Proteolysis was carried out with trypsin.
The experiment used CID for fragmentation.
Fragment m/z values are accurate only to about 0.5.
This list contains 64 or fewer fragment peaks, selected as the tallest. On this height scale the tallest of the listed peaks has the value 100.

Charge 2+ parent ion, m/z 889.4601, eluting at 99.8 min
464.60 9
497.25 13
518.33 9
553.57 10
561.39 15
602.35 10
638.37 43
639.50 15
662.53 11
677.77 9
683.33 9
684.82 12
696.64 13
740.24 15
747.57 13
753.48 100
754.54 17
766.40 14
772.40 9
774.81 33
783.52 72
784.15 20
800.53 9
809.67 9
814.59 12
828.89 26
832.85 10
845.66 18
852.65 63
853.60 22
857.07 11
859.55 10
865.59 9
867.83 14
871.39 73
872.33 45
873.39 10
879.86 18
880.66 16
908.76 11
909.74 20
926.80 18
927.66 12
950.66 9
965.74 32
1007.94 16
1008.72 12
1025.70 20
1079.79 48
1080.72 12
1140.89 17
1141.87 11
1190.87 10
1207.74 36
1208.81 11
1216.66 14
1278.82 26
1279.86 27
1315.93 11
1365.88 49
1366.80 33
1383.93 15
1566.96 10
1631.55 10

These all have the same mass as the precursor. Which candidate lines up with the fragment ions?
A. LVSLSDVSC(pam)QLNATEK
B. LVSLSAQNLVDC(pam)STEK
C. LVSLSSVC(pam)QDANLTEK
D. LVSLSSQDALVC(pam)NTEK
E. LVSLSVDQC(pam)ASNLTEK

B; LVSLSAQNLVDC(pam)STEK. The b and y ions that match come to 9 for A, 17 for B, 8 for C, 8 for D and 8 for E.

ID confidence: high, 85%
Assigned peaks: 464.60 y4 | 553.57 b6-H2O | 638.37 y5 | 639.50 y5 M+1 | 740.24 y13²⁺ | 753.48 y6 | 754.54 y6 M+1 | 774.81 y14-H2O²⁺ | 783.52 y14²⁺ | 852.65 y7 | 853.60 y7 M+1 | 908.76 b9-H2O | 909.74 b9-NH3 | 926.80 b9 | 927.66 b9 M+1 | 965.74 y8 | 1025.70 b10 | 1079.79 y9 | 1080.72 y9 M+1 | 1140.89 b11 | 1141.87 b11 M+1 | 1207.74 y10 | 1208.81 y10 M+1 | 1278.82 y11 | 1365.88 y12 | 1366.80 y12 M+1 | 1383.93 b13-H2O